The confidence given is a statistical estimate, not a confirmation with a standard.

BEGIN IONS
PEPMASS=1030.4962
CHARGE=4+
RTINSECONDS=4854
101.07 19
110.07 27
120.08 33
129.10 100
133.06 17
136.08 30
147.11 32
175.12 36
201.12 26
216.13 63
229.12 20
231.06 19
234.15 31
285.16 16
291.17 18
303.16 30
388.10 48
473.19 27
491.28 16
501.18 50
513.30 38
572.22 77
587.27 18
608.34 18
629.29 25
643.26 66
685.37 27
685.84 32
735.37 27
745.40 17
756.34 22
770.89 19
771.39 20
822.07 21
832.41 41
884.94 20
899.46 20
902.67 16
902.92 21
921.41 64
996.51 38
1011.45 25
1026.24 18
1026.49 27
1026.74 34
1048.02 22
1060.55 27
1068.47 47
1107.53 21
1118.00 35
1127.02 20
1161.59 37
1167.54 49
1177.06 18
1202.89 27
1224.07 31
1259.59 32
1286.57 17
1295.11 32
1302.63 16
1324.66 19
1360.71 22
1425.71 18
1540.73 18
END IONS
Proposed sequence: SKSPLPPEEEAKDEEEDQTLVNLDTYTSDLHFQVSK
Match confidence: 90%
Modifications: none; Theoretical neutral mass: 4117.9492 Da; Precursor error: +1.6 ppm; Intensity explained: 38%; Taxon: Homo sapiens; Precursor neutral mass: 4117.956 Da
What each peak is:
* 129.10 = y1-H2O
* 216.13 = b2
* 513.30 = b5
* 1161.59 = y10
* 1026.74 = precursor-NH3^4 13C2
* 120.08 = F immonium
* 147.11 = y1
* 234.15 = y2
* 136.08 = Y immonium
* 303.16 = b3
* 1202.89 = y31^3
* 1026.49 = precursor-NH3^4 13C
* 1060.55 = y9
* 110.07 = H immonium
* 1011.45 = b18-NH3^2
* 1127.02 = b20^2
* 1324.66 = y11
* 101.07 = Q immonium
* 1425.71 = y12
* 1540.73 = y13
* 1026.24 = precursor-NH3^4
* 608.34 = y5
* 745.40 = y6
* 285.16 = b3-H2O

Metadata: The biological source of the sample is Homo sapiens. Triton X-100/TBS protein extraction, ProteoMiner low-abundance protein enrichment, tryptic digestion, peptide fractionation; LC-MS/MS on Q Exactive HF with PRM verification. The sample: material: bladder tissue; method: LC-MS/MS, Q Exactive HF. The enzyme used for digestion was trypsin. The fragmentation method was HCD.